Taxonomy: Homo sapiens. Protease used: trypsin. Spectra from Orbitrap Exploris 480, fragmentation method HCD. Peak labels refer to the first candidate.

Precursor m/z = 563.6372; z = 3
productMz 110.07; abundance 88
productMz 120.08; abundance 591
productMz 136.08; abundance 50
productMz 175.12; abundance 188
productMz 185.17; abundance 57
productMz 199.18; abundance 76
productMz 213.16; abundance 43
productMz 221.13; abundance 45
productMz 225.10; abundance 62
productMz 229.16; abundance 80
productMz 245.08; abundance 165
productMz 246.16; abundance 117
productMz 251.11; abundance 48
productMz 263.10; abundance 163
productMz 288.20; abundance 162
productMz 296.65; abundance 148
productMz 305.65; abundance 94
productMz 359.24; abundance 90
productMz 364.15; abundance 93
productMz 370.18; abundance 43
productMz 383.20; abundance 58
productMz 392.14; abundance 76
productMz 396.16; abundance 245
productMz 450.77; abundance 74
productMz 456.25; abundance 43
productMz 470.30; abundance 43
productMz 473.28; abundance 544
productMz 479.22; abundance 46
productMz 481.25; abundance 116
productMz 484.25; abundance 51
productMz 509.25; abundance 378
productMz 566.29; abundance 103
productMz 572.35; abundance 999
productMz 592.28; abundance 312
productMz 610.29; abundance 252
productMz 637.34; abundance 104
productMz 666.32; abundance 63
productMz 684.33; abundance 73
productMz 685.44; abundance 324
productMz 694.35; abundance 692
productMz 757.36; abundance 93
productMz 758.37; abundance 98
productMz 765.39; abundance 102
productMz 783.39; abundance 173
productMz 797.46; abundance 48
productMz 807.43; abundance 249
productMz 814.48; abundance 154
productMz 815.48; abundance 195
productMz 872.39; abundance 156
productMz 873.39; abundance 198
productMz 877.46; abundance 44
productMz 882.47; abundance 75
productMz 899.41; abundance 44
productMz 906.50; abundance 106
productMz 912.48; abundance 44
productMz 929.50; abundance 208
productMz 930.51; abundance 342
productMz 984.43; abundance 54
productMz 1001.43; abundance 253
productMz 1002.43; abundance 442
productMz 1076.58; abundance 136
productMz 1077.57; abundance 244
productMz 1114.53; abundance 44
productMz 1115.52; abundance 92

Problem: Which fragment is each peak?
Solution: 136.08 [immonium Y]; 175.12 [y1]; 225.10 [b2-18]; 288.20 [y2]; 479.22 [b5-17]; 566.29 [y4]; 637.34 [y5]; 666.32 [b7-18]; 684.33 [b7]; 694.35 [y6]; 765.39 [b8-18]; 783.39 [b8]; 807.43 [y7]; 882.47 [b9]; 906.50 [y8]

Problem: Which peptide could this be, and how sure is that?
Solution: QNPGVSTVVLGAYDLR [99%]

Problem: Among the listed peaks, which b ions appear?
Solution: b7, b8 and b9.

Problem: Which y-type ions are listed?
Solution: y1, y2, y4, y5, y6, y7 and y8.